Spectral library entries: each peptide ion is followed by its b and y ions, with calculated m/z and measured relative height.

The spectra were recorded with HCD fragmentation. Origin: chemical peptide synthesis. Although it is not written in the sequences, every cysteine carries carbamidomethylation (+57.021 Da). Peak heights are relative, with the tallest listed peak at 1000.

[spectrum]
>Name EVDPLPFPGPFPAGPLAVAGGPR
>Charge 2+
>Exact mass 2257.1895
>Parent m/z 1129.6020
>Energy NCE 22
|MZ|height|Ion|
|-----|-----|-----|
|175.119|17|y1+|
|272.172|27|y2+|
|329.193|26|y3+|
|344.145|32|b3+|
|386.215|71|y4+|
|441.198|37|b4+|
|457.252|73|y5+|
|554.282|129|b5+|
|556.320|30|y6+|
|627.357|31|y7+|
|651.335|33|b6+|
|730.904|347|y16++|
|798.403|490|b7+|
|804.438|19|y17++|
|837.494|19|y9+|
|852.965|1000|y18++|
|894.516|63|y10+|
|909.507|34|y19++|
|958.033|450|y20++|
|1015.547|147|y21++|
|1062.605|131|y12+|
|1196.599|62|b11+|
|1306.727|80|y14+|
|1363.748|43|y15+|
|1460.801|500|y16+|
|1704.922|133|y18+|

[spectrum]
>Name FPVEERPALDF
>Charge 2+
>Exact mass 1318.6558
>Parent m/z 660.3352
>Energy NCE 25
|MZ|height|Ion|
|-----|-----|-----|
|166.086|240|y1+|
|245.128|248|b2+|
|281.113|146|y2+|
|344.197|81|b3+|
|473.239|49|b4+|
|520.282|108|b9++|
|538.275|51|y9++|
|562.287|98|y5+|
|577.796|484|b10++|
|586.801|1000|y10++|
|718.388|73|y6+|
|758.383|100|b6+|
|847.431|164|y7+|
|926.473|60|b8+|
|976.473|386|y8+|
|1039.557|115|b9+|
|1075.542|434|y9+|
|1154.584|106|b10+|
|1172.595|107|y10+|

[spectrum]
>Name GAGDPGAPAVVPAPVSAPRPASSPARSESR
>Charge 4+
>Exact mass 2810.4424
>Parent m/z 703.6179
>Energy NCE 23
|MZ|height|Ion|
|-----|-----|-----|
|129.066|13|b2+|
|175.119|4|y1+|
|186.087|9|b3+|
|262.151|18|y2+|
|301.114|61|b4+|
|398.167|35|b5+|
|455.188|24|b6+|
|526.226|550|b7+|
|584.643|6|y17+++|
|608.322|6|y18+++|
|623.278|7|b8+|
|640.673|158|y19+++|
|673.696|97|y20+++|
|694.315|19|b9+|
|699.366|64|y13++|
|706.719|59|y21+++|
|730.398|38|y22+++|
|762.749|1000|y23+++|
|786.428|39|y24+++|
|793.384|15|b10+|
|805.435|24|y25+++|
|837.786|98|y26+++|
|876.461|12|y17++|
|892.452|10|b11+|
|960.506|162|y19++|
|962.008|23|b22++|
|1010.040|19|y20++|
|1059.574|12|y21++|

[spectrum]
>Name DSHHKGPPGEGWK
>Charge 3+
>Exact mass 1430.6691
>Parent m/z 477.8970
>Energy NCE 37
|MZ|height|Ion|
|-----|-----|-----|
|147.113|605|y1+|
|333.192|218|y2+|
|340.125|573|b3+|
|390.214|323|y3+|
|477.184|253|b4+|
|576.278|565|y5+|
|662.300|301|b6+|
|673.330|1000|y6+|
|770.383|260|y7+|
|827.405|324|y8+|